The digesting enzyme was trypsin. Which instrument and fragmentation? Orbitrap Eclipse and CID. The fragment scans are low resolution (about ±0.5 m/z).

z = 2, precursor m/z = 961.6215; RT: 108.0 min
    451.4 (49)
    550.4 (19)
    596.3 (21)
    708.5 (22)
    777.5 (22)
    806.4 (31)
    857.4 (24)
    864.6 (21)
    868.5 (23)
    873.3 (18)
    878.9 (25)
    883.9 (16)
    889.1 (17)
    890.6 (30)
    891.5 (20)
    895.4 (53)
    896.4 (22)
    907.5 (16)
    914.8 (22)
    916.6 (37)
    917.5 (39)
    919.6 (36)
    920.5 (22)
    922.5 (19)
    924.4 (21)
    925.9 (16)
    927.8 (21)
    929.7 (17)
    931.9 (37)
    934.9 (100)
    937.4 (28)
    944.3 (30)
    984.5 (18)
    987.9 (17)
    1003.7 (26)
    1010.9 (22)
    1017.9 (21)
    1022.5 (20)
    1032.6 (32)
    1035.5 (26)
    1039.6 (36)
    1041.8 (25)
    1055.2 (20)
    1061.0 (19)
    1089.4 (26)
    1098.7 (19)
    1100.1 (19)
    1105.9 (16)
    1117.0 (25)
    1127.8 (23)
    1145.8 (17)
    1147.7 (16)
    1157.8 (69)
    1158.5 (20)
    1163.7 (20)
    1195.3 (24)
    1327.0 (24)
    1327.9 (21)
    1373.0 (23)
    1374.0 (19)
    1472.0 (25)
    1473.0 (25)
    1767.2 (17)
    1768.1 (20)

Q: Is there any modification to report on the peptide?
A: Yep: a TMTpro tag on the N-terminus and a TMTpro tag on K12.

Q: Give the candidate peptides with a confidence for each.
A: [TMTpro]-FGSPIIILNLVK[TMTpro]
Confidence: 0.99
Lower-ranked matches: nothing close

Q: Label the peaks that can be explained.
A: 451.4 y1 | 550.4 y2 | 596.3 b3 | 777.5 y4 | 806.4 b5 | 890.6 y5 | 891.5 y5 M+1 | 919.6 b6 | 920.5 b6 M+1 | 1003.7 y6 | 1032.6 b7 | 1127.8 b8-18 | 1145.8 b8 | 1327.0 y9 | 1327.9 y9 M+1 | 1373.0 b10 | 1374.0 b10 M+1 | 1472.0 b11 | 1473.0 b11 M+1

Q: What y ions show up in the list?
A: y1, y2, y4, y5, y6 and y9.

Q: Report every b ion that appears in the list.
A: b3, b5, b6, b7, b8, b10 and b11.

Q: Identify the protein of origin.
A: Polyphosphoinositide phosphatase (FIG4, Q92562), residues 368 to 379.

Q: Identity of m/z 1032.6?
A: At m/z 1032.6: b7, corresponding to the first 7 residues (FGSPIII), charge 1+.